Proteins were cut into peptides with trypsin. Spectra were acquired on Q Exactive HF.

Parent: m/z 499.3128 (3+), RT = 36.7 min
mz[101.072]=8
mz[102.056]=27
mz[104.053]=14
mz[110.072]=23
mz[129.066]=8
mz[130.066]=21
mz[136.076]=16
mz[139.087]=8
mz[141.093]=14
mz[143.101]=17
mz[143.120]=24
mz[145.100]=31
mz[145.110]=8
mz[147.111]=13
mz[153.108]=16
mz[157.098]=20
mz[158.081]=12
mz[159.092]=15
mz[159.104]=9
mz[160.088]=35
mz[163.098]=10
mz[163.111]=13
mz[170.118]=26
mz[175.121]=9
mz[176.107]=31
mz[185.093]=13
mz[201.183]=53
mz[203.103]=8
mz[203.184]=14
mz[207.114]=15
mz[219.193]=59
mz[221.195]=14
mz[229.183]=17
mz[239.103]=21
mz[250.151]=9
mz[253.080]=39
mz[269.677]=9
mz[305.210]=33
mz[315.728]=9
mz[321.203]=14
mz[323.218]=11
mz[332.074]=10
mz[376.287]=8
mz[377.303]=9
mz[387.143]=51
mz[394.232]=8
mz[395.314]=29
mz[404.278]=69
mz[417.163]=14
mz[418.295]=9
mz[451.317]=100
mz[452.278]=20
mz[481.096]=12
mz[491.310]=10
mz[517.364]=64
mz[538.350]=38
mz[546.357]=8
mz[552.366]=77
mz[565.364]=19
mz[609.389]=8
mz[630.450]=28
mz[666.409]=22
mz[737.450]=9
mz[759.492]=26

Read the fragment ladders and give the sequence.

Taking the precursor at m/z 499.3128 with its charge of 3+, we get a neutral mass of 1494.917 Da.

In the y series, reading runs from the C-terminus and begins at water plus a proton (19.018):
y1 451.317: +432.299 = K(+304.21)
y2 538.350: +87.033 = S
y3 609.389: +71.039 = A
y4 666.409: +57.020 = G
y5 737.450: +71.041 = A
Mass difference, last y ion to MH+: 758.47 = a stretch that the mass alone does not identify

Stepping through the b ions from the N-terminus, beginning from a proton (1.007):
b1 404.278: +403.271 = V with the terminal +304.21
b2 517.364: +113.086 = L/I
b3 630.450: +113.086 = L/I
b4 759.492: +129.042 = E

The spectrum matches [iTRAQ8plex]-VLLEAGASK[iTRAQ8plex], whose calculated mass is 1494.923 Da. The ladders do not distinguish L from I.

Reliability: near certain, 99%
Identified fragments: 451.317 [y(1)], 404.278 [b(1)], 517.364 [b(2)], 538.350 [y(2)], 630.450 [b(3)], 102.056 [Imm-E], 759.492 [b(4)], 666.409 [y(4)], 737.450 [y(5)], 269.677 [y(2)++], 609.389 [y(3)], 376.287 [a(1)]